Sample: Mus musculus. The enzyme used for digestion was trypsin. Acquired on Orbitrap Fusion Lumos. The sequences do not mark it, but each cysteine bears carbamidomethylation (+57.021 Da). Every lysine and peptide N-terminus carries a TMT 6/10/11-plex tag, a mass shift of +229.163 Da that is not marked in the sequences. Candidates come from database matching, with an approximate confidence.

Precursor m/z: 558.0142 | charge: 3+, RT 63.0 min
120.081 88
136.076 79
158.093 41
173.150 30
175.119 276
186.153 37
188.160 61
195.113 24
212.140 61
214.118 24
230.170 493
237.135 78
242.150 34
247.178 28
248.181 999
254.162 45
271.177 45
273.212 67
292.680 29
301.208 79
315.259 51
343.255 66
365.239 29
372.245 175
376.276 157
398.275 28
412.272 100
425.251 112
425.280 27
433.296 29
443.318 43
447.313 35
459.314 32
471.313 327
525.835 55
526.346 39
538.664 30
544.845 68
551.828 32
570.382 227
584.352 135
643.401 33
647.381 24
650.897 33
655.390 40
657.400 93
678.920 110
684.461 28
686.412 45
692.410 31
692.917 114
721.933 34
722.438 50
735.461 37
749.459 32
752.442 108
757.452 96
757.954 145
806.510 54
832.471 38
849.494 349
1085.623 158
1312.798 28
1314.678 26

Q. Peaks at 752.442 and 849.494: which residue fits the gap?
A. A residue mass of 97.053, that of proline (P), matches the observed gap of 97.052.

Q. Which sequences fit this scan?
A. {"AAVVPRPPAPAGALR": "firm, 99%"}

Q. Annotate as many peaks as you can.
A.
y1: 175.119
y6: 584.352
y6++: 292.680
y7: 655.390
y8: 752.442
y9: 849.494
y9++: 425.251
y11++: 551.828
y13++: 650.897
y14++: 686.412
b1: 301.208
b2: 372.245
b3: 471.313
b4: 570.382
b6++: 412.272
b9++: 544.845
b12++: 657.400
b13++: 692.917
b14++: 749.459
y1-NH3: 158.093
y2-NH3: 271.177
y9-NH3: 832.471
y11-NH3: 1085.623
b6-NH3: 806.510
a1: 273.212
a3: 443.318
internal PP: 195.113
internal GAL: 242.150
internal PR: 254.162
intact tag: 230.170

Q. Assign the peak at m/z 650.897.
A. m/z 650.897: y13++, the last 13 residues (VVPRPPAPAGALR), charge 2+.

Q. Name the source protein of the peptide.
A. Potassium voltage-gated channel, shaker-related subfamily, beta member 3 (Kcnab3, Q8VD73), residues 55 to 69.